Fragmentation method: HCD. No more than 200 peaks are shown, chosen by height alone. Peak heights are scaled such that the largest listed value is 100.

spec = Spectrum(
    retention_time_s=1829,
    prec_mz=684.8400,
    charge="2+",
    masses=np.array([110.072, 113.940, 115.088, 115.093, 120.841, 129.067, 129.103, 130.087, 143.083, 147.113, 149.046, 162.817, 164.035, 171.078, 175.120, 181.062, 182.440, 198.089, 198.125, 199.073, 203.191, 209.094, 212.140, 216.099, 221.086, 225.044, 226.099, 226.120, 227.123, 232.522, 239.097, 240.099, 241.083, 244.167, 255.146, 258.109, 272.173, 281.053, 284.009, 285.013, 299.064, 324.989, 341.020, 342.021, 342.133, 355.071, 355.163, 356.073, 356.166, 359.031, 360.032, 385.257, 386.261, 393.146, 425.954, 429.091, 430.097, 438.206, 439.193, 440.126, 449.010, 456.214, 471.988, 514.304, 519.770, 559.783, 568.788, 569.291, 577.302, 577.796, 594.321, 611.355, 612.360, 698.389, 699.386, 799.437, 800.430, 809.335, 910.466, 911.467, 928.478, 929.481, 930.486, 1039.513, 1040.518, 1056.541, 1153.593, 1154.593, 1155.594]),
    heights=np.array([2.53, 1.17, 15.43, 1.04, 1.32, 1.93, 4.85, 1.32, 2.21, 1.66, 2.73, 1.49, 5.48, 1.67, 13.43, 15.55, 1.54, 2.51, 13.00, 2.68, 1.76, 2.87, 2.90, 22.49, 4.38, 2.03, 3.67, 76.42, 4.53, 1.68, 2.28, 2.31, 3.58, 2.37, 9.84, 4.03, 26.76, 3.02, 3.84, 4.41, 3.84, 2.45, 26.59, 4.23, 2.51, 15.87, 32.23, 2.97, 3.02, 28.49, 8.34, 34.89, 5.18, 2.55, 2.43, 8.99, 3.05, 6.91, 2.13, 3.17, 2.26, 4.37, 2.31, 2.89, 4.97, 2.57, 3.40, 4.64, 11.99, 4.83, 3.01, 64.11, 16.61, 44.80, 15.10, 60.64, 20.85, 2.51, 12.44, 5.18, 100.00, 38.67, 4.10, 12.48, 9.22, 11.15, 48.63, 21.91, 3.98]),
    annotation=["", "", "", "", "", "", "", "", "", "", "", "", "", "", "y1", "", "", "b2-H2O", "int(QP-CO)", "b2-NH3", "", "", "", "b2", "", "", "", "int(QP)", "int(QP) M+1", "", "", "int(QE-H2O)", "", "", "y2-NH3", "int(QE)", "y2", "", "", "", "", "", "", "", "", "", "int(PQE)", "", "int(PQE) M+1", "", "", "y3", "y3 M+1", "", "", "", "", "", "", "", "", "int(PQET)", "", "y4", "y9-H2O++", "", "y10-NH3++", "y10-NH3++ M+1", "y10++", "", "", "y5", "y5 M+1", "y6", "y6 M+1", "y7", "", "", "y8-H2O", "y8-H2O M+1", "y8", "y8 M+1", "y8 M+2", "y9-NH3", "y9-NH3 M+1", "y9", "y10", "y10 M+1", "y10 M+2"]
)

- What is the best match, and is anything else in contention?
    SQPQETSPELPR, 0.90